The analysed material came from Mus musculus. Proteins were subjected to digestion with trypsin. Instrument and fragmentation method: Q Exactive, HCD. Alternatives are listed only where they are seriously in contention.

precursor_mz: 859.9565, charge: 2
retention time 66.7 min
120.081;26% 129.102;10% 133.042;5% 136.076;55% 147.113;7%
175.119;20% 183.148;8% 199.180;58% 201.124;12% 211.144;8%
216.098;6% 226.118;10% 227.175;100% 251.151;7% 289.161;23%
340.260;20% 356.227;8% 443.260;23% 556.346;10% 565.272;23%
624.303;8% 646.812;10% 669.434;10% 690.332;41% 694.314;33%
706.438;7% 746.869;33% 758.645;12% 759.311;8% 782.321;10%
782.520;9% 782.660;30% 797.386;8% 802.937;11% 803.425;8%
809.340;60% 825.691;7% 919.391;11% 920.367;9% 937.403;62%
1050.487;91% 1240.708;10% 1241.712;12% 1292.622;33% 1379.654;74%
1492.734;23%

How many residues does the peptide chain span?
13 residues long.

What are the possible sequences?
LLISK(gg)LQDEFENR (secure, 99%)

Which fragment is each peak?
imm(F) 120.081, y1 175.119, a2 199.180, int. IS 201.124, b2 227.175, y2 289.161, b3 340.260, int. K(gg)L 356.227, int. ISK(gg) 443.260, int. LISK(gg) 556.346, y4 565.272, y9++ 646.812, b5 669.434, y10++ 690.332, y5 694.314, y11++ 746.869, b6 782.520, y12++ 803.425, y6 809.340, y7-H2O 919.391, y7-NH3 920.367, y7 937.403, y8 1050.487, y9 1292.622, y10 1379.654, y11 1492.734

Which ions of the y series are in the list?
y1, y2, y4, y5, y6, y7, y8, y9, y10, y11 and y12.